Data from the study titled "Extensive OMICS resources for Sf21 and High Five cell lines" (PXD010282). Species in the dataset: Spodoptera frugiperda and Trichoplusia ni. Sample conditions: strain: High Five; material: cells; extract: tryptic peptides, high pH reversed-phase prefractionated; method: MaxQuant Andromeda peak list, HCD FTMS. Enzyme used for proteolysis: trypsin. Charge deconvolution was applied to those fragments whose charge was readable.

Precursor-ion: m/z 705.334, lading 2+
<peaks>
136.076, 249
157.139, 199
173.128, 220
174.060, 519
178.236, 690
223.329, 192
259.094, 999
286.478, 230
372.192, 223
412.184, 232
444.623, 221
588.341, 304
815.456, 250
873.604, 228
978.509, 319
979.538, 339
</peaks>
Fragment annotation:
* 588.34 = y5
* 815.46 = y7
* 978.51 = y8
* 174.06 = b1
* 136.08 = immonium Y
Hits:
#1 (ac)-MEEYNINDVLK | 0.90
Modifications: acetylation on the N-terminus
Elemental formula: C61H96N14O22S
Intensity explained: 30%
Cleavages seen: 4 of 10
From protein: Centromere/kinetochore protein zw10 homolog (LOC113501726, A0A7E5WDI9)
Protein positions: 1-11
Organism: Trichoplusia ni